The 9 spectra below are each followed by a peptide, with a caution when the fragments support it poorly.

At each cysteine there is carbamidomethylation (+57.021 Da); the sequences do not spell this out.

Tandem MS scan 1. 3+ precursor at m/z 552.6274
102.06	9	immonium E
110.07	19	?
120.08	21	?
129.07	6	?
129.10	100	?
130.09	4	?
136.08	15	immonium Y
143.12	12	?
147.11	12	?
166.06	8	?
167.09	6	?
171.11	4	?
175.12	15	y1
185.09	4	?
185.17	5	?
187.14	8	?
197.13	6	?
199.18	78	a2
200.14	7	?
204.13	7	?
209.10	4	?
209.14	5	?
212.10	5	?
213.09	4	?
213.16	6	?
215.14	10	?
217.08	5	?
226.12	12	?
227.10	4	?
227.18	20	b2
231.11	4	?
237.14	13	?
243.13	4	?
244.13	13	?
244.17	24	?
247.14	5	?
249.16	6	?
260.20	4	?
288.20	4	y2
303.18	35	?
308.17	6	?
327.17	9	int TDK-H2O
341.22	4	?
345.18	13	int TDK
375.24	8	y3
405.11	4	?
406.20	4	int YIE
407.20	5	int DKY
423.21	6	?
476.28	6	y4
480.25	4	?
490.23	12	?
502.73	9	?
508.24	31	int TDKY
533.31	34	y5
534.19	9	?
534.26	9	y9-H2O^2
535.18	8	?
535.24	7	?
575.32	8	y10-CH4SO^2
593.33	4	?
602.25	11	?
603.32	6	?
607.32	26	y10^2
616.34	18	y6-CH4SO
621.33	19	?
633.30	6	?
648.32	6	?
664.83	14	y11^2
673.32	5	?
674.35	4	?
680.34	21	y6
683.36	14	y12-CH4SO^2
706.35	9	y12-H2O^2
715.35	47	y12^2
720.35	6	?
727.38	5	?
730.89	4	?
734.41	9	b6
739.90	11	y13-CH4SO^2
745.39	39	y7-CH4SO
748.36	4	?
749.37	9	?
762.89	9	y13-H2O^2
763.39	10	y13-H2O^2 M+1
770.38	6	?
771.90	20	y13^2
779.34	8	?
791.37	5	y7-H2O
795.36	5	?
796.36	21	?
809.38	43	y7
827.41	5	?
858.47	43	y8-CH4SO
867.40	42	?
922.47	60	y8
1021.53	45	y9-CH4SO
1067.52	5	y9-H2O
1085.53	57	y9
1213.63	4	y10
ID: ILTDKYIEM(ox)GTSLR
Probability correct: 0.99
Modifications: oxidation on M9 | Formula: C72H122N18O24S | Calculated monoisotopic mass: 1654.8600 Da | Explained intensity: 55%

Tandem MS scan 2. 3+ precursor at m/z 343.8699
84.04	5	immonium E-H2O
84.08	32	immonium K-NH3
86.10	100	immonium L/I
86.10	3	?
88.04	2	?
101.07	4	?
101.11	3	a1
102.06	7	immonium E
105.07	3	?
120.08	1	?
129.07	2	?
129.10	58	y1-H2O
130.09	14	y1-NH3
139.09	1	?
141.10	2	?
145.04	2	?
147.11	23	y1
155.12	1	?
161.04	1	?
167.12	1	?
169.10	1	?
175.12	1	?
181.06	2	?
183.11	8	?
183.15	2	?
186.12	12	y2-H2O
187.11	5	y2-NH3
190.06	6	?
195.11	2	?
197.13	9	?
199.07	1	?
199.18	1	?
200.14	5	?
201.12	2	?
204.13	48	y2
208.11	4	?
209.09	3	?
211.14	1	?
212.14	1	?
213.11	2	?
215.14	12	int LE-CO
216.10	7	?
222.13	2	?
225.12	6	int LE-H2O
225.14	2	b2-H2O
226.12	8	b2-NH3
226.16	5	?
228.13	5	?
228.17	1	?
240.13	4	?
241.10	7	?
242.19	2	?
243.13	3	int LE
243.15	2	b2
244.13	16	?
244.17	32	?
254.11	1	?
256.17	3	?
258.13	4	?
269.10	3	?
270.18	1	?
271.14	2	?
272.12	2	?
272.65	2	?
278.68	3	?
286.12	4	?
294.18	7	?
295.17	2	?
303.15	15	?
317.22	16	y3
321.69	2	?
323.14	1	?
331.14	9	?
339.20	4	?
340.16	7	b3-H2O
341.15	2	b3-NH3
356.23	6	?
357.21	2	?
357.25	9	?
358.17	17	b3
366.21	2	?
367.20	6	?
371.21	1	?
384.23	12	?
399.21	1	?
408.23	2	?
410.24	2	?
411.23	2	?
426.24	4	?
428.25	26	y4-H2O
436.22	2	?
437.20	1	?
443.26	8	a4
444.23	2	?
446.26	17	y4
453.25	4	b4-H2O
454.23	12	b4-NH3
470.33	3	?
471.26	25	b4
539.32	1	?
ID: KNN(deam)LLEIGK
Probability correct: 0.70
Lower-ranked matches: KN(deam)NLLEIGK [0.30]
Positional isomers that this scan does not fully resolve.

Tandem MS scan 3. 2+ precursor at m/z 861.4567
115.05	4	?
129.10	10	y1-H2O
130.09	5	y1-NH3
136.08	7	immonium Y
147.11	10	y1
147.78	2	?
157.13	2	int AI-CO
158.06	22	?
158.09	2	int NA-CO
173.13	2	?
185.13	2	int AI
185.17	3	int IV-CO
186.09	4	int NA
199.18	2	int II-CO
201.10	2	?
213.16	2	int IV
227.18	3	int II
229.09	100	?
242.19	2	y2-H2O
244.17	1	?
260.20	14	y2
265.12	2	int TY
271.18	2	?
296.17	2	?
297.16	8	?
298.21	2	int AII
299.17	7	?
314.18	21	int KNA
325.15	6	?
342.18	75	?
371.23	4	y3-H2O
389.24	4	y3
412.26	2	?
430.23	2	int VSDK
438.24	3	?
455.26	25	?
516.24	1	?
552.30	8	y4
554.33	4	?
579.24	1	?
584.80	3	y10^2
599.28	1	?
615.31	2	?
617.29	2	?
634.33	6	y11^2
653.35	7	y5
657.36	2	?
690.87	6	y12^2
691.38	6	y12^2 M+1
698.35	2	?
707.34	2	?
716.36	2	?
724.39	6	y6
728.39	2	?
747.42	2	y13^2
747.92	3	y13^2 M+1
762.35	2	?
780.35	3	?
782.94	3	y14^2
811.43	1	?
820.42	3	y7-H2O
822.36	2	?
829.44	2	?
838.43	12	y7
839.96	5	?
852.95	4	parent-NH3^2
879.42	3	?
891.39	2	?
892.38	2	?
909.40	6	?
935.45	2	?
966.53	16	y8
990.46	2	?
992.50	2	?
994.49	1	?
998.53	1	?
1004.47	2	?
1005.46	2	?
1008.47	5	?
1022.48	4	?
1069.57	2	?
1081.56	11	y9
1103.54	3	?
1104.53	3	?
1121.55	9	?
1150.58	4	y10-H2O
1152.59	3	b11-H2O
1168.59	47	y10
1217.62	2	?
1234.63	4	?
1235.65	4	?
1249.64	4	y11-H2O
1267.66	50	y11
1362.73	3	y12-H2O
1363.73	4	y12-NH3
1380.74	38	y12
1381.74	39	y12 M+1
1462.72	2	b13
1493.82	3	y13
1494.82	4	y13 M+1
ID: (ac)-N(deam)AIIVSDKNATYELK
Probability correct: 0.90
Modifications: acetylation on the N-terminus and deamidation on N1 | Formula: C76H124N18O27 | Calculated monoisotopic mass: 1720.8883 Da | Explained intensity: 53%

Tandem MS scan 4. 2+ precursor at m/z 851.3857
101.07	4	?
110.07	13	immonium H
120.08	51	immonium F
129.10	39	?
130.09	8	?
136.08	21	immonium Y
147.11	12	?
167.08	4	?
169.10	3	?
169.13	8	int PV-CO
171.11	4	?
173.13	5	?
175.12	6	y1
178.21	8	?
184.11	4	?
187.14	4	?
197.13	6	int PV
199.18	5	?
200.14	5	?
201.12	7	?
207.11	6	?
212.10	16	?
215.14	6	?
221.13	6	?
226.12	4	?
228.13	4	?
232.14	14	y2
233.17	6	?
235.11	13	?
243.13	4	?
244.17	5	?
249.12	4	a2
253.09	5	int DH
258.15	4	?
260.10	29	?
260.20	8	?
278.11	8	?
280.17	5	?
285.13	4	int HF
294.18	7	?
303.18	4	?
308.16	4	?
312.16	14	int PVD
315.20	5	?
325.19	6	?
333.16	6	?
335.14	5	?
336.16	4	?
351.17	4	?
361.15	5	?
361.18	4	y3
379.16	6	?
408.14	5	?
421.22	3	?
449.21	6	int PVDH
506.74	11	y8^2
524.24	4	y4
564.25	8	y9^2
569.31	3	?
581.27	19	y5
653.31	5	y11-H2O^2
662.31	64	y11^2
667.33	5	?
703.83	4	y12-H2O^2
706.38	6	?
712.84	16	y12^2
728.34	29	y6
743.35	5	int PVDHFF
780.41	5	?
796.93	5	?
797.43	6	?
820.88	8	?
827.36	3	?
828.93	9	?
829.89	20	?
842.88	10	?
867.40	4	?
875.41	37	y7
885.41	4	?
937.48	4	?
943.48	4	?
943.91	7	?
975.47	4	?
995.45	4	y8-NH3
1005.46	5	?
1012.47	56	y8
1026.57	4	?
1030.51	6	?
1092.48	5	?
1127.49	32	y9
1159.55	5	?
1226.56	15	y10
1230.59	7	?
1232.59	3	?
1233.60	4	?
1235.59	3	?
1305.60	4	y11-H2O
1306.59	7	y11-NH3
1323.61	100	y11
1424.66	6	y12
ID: (ac)-SFTPVDHFFGYEGR with an M+1 precursor
Probability correct: 0.90
Modifications: acetylation on the N-terminus | Formula: C80H105N19O23 | Calculated monoisotopic mass: 1699.7631 Da | Explained intensity: 57%

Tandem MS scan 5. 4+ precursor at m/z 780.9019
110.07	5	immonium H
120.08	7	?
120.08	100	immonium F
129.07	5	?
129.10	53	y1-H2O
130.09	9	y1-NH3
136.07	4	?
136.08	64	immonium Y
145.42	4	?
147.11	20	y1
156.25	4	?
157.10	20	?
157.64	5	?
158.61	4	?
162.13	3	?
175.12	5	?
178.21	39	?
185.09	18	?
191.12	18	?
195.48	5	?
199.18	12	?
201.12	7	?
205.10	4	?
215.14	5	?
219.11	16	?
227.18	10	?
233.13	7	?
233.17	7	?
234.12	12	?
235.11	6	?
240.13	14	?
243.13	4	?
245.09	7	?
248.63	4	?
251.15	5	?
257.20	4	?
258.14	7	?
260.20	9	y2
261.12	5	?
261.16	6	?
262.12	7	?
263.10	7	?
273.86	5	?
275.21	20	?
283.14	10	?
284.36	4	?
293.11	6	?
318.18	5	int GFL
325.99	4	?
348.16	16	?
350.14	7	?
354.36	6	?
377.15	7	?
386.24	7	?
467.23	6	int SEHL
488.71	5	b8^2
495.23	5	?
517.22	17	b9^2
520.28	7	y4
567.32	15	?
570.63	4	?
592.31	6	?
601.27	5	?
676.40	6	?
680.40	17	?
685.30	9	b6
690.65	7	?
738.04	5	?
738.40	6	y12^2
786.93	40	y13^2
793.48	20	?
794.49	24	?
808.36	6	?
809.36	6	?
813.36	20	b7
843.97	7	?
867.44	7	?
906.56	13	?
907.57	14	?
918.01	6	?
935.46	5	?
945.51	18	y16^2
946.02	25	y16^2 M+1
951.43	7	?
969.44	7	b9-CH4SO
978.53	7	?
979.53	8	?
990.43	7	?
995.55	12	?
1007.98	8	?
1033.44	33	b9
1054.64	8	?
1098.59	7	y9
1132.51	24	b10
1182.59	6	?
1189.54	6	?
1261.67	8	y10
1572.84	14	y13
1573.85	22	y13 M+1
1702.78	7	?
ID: M(ox)SEHLAQYGVVGFLPTLYPRPIDEMIK
Probability correct: 0.99
Modifications: oxidation on M1 | Formula: C143H222N34O40S2 | Calculated monoisotopic mass: 3119.5824 Da | Explained intensity: 45%

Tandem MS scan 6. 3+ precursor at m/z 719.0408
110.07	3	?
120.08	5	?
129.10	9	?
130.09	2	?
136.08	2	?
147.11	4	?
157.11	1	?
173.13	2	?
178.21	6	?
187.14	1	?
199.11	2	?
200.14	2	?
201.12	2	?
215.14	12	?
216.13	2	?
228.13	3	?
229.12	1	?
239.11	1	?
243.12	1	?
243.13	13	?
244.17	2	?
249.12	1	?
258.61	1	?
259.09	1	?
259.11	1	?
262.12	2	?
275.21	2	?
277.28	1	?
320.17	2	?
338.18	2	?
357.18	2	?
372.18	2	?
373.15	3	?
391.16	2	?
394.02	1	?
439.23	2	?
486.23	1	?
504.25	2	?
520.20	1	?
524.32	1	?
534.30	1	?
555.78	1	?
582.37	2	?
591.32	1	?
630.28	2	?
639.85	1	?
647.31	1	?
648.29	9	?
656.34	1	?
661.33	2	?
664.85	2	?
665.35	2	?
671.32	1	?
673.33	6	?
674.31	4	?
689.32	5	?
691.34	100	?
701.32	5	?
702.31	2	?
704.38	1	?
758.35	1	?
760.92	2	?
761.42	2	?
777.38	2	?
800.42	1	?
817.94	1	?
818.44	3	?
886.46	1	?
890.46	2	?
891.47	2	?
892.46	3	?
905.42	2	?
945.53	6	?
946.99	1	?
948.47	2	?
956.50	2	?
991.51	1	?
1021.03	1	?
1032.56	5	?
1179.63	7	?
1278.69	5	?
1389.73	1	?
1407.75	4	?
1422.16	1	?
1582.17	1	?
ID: none found

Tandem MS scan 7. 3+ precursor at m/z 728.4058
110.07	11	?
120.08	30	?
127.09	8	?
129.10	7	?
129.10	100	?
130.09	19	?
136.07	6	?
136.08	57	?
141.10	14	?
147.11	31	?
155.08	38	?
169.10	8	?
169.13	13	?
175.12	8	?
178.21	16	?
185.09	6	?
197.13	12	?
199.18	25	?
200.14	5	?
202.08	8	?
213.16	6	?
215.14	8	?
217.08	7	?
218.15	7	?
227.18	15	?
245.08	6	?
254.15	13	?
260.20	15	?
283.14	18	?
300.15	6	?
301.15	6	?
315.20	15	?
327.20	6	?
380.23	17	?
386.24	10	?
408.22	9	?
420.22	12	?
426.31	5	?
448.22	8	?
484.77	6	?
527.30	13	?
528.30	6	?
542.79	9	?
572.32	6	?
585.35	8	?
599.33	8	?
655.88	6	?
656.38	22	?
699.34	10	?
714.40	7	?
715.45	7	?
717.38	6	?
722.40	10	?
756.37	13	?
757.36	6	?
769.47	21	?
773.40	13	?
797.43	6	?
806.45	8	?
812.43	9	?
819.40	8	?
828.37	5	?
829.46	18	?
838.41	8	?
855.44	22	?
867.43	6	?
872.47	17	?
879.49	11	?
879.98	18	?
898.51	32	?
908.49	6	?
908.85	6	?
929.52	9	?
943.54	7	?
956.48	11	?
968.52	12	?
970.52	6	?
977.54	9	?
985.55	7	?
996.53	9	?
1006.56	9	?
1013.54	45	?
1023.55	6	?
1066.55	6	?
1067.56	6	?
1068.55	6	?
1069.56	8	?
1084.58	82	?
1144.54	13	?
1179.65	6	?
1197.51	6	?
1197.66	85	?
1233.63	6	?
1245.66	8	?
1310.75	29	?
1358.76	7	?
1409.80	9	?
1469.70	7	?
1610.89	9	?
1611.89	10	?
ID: no reliable match

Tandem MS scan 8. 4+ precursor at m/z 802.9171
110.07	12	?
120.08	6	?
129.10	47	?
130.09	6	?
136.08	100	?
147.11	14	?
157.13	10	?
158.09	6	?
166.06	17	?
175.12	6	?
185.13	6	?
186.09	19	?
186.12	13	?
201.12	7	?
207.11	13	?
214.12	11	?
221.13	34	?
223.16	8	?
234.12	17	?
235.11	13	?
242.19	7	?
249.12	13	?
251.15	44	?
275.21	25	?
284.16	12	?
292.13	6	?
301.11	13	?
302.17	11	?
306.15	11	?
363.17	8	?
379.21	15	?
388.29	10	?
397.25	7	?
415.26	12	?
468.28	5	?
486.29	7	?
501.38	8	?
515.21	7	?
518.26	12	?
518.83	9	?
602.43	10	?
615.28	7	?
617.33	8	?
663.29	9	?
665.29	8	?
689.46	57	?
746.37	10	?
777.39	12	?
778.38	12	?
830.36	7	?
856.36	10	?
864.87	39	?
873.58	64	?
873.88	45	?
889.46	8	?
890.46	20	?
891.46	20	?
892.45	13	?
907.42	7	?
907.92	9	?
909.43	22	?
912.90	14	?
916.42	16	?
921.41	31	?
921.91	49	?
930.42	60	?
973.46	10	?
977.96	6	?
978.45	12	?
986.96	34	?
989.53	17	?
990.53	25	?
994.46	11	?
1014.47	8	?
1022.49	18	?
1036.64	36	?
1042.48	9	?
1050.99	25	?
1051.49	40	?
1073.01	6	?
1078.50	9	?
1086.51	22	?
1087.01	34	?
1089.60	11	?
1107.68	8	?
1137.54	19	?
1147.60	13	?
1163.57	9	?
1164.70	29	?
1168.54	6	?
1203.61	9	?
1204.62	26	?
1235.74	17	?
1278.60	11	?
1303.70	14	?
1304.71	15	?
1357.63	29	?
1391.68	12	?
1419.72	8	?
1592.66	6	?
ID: unknown

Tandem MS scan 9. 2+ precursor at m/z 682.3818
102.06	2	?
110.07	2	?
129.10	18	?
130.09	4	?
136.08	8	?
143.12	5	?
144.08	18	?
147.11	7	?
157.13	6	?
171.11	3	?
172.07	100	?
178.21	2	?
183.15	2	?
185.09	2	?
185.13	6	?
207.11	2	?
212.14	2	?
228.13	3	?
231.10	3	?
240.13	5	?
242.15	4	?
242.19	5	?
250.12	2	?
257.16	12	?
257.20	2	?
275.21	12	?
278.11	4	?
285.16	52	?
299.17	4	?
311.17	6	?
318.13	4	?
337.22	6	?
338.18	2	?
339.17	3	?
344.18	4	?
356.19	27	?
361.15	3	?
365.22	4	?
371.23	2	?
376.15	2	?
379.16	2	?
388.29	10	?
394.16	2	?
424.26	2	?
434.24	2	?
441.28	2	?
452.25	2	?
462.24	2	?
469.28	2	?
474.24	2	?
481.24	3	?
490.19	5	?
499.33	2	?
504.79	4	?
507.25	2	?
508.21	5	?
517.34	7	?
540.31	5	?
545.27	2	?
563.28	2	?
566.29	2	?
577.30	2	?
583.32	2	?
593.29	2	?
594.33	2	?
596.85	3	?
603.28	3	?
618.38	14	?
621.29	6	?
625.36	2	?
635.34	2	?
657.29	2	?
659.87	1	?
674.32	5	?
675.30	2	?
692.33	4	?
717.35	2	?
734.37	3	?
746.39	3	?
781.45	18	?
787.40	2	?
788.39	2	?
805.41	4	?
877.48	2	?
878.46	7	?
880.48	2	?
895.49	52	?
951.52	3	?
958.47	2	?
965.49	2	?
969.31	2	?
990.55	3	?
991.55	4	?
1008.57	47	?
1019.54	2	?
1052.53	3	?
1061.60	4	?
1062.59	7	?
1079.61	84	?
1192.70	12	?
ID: none found

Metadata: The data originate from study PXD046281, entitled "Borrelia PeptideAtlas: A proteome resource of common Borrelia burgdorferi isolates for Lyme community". Sample from Borreliella burgdorferi.